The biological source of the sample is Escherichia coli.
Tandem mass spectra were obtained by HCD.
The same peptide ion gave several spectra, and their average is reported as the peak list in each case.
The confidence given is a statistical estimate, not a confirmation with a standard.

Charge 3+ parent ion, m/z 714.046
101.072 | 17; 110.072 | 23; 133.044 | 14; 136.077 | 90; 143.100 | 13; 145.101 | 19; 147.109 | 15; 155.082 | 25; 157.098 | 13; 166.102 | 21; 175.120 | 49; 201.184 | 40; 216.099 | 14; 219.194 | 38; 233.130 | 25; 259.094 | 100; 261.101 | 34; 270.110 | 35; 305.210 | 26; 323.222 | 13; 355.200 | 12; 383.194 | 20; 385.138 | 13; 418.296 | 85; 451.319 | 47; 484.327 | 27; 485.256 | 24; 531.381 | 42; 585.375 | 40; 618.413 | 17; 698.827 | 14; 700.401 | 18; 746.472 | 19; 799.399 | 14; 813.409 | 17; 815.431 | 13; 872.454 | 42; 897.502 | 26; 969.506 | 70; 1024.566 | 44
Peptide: (+304.21)-LLSQYDFPGDDTPIVR
Confidence in the match: secure
Alternatives: -
Molecular formula: C90[13C]7H150N23[15N]O30
Theoretical neutral mass: 2139.1155 Da
Explained intensity: 58%
Cleavages seen: 12 of 15
Residues the ladder does not order: Y5-D6, P13-V15
Peak identities: 101.072 (imm(Q)), 136.077 (imm(Y)), 155.082 (internal PG), 175.120 (y1+), 216.099 (internal SQ), 270.110 (internal PGD), 305.210 (intact tag), 385.138 (internal PGDD), 418.296 (b1+), 484.327 (y4+), 485.256 (y9++), 531.381 (b2+), 585.375 (y5+), 618.413 (b3+), 700.401 (y6+), 746.472 (b4+), 815.431 (y7+), 872.454 (y8+), 969.506 (y9+), 1024.566 (b6+)